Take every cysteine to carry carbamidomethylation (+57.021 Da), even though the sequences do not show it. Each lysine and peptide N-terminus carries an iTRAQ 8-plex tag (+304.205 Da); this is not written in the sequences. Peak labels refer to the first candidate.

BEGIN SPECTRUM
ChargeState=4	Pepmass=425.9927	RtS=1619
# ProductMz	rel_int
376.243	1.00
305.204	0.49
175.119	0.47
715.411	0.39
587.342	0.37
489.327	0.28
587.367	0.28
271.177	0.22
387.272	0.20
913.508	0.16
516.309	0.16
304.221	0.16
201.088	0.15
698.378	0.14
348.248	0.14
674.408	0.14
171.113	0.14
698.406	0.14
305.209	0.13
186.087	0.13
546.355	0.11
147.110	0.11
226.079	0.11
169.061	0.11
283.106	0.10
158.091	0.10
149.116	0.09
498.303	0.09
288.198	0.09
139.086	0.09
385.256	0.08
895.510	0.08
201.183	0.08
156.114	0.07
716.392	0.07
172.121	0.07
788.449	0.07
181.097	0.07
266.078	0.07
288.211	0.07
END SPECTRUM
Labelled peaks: [(175.119, "y1"), (288.198, "y2"), (387.272, "y3"), (516.309, "y4"), (587.342, "y5"), (715.411, "y6"), (913.508, "y8"), (376.243, "b1"), (489.327, "b2"), (546.355, "b3"), (674.408, "b4"), (788.449, "b5"), (158.091, "y1-NH3"), (271.177, "y2-NH3"), (498.303, "y4-H2O"), (698.378, "y6-NH3"), (895.510, "y8-H2O"), (348.248, "a1"), (171.113, "internal LG"), (186.087, "internal GQ"), (305.209, "intact tag")]
First choice: ALGQNPTQAEVLR - 0.99
Mods: only the fixed ones; Formula: C66[13C]7H125N22[15N]O23; Calculated monoisotopic mass: 1699.9524 Da; Mass error: -6.3 ppm; Matched intensity: 66%; Backbone bonds with an ion: 11 of 12; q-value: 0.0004; Protein match: Myosin light chain 3 (MYL3, A0ABI8AJM9); Position in protein: 92-104; Organism: Felis catus

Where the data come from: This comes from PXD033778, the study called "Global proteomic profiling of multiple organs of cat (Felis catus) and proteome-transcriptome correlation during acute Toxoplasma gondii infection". Source organism: Felis catus. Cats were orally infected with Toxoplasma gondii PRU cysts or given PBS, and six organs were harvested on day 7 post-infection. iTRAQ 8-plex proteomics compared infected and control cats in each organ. Sample details: time: 7 days post-infection. Enzyme: trypsin. The mass spectrometer was TripleTOF 5600.